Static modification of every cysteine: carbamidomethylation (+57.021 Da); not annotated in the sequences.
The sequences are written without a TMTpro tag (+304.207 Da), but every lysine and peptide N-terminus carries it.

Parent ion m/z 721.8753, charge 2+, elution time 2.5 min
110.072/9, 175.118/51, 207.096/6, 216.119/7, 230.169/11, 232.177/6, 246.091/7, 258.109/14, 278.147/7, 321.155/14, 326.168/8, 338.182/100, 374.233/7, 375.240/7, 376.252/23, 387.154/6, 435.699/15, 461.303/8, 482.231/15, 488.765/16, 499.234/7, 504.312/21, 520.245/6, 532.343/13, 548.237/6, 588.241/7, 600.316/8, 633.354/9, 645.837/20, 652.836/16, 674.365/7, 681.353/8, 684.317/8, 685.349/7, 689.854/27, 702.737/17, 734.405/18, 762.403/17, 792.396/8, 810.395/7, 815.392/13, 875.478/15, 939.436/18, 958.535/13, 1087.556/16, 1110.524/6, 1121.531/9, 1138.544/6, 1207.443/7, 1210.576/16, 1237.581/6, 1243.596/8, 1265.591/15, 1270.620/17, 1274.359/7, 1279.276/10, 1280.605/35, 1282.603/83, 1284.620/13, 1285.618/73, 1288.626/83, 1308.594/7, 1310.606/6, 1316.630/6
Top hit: AQEEITEYR
Estimated confidence: very high
Competing matches: n/a
Modified residues: only the fixed ones
Molecular formula: C56[13C]7H100N14[15N]2O22
Precursor error: -0.9 ppm
Intensity explained: 30%
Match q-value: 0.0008
Protein: Neurofilament heavy polypeptide (NEFH, P12036)
Protein positions: 314-322
Species: Homo sapiens
Precursor neutral mass: 1441.736 Da
Cleavage: one end was not made by the enzyme
Stretches of unproven order: T6-E7
Peak labels: {"175.118": "y1", "338.182": "y2", "681.353": "y5", "810.395": "y6", "939.436": "y7", "376.252": "b1", "504.312": "b2", "633.354": "b3", "762.403": "b4", "875.478": "b5", "321.155": "y2-NH3", "792.396": "y6-H2O", "958.535": "b6-H2O", "1087.556": "b7-H2O"}

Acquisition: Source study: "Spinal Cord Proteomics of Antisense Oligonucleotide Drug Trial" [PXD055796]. The sample derives from Homo sapiens. Experimental condition: run type: fraction series; material: spinal cord tissue; extract: high-pH reversed-phase peptide fraction; fraction: 23. The proteins had been digested by trypsin. Instrument = Orbitrap Astral; fragmentation = HCD.